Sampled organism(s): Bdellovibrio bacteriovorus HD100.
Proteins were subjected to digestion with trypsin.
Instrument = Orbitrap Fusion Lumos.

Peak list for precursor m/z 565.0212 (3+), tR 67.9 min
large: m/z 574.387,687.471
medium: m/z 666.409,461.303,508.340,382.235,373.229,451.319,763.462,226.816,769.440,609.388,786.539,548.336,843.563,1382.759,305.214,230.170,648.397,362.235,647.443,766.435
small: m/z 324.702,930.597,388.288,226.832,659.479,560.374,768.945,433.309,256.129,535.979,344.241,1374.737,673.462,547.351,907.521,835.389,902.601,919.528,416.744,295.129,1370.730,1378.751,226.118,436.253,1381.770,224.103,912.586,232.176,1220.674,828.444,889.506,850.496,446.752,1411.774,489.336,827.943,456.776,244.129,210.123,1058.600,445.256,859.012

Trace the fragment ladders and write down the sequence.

Converting the precursor at m/z 565.0212 (3+) to neutral mass gives 1692.042 Da.

From the C-terminus, the y series, with water plus one proton (19.018) as its origin:
y1 451.319: +432.301 = K(+304.21)
y2 508.340: +57.021 = G
y3 609.388: +101.048 = T
y4 666.409: +57.021 = G
y5 763.462: +97.053 = P
y6 850.496: +87.034 = S
y7 907.521: +57.025 = G
From the last y ion to the whole peptide (MH+): 785.53 = residues left unassigned

Series: b; read from: N-terminus; start: a proton (1.007):
b1 362.235: +361.228 = G with the terminal +304.21
b2 461.303: +99.068 = V
b3 574.387: +113.084 = L/I
b4 687.471: +113.084 = L/I
b5 786.539: +99.068 = V
b6 843.563: +57.024 = G
b7 930.597: +87.034 = S

The matched peptide reads (+304.21)-GVLLVGSPGTGK(+304.21) and has a calculated mass of 1692.043 Da. Note that the steps do not separate L from I.

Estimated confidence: very strong, 99%
Peak identities:
m/z 574.39: b3
m/z 687.47: b4
m/z 666.41: y4
m/z 461.30: b2
m/z 508.34: y2
m/z 382.24: y5^2+
m/z 373.23: y5-H2O^2+
m/z 451.32: y1
m/z 763.46: y5
m/z 609.39: y3
m/z 786.54: b5
m/z 843.56: b6
m/z 305.21: cleaved tag
m/z 648.40: y4-H2O
m/z 362.24: b1
m/z 324.70: y4-H2O^2+
m/z 930.60: b7
m/z 659.48: a4
m/z 433.31: a2
m/z 256.13: int. PGT
m/z 907.52: y7
m/z 902.60: a7
m/z 416.74: y6-H2O^2+
m/z 226.12: int. VGS-H2O
m/z 912.59: b7-H2O
m/z 889.51: y7-H2O
m/z 850.50: y6
m/z 244.13: int. VGS
m/z 445.26: y7-H2O^2+